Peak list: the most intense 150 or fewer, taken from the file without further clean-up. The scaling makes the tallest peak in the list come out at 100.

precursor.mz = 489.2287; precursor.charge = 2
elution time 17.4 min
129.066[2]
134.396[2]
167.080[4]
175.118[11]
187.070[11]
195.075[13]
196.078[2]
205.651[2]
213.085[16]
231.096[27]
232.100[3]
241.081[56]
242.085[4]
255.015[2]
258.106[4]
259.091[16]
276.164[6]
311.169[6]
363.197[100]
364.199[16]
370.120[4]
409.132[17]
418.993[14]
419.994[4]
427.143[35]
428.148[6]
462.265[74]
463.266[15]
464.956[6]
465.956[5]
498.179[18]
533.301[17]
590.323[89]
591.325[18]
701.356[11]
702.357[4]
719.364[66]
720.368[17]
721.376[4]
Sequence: EEEGAVSTR
Confidence: 0.99
Mods: none; Matched intensity: 87%; Protein: Acetyl-coenzyme A thioesterase (ACOT12, Q8WYK0); Measured neutral mass: 976.443 Da; Order not shown by the fragments: none
Peak identities: 129.07 = internal GA, 175.12 = y1, 187.07 = internal EG, 231.10 = a2, 232.10 = a2 iso1, 241.08 = b2-H2O, 242.09 = b2-H2O iso1, 258.11 = internal EGA, 259.09 = b2, 276.16 = y2, 363.20 = y3, 364.20 = y3 iso1, 370.12 = b3-H2O, 427.14 = b4-H2O, 428.15 = b4-H2O iso1, 462.27 = y4, 463.27 = y4 iso1, 498.18 = b5-H2O, 533.30 = y5, 590.32 = y6, 591.33 = y6 iso1, 701.36 = y7-H2O, 702.36 = y7-H2O iso1, 719.36 = y7, 720.37 = y7 iso1, 721.38 = y7 iso2

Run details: Source species: Homo sapiens. MS/MS fragmentation: HCD.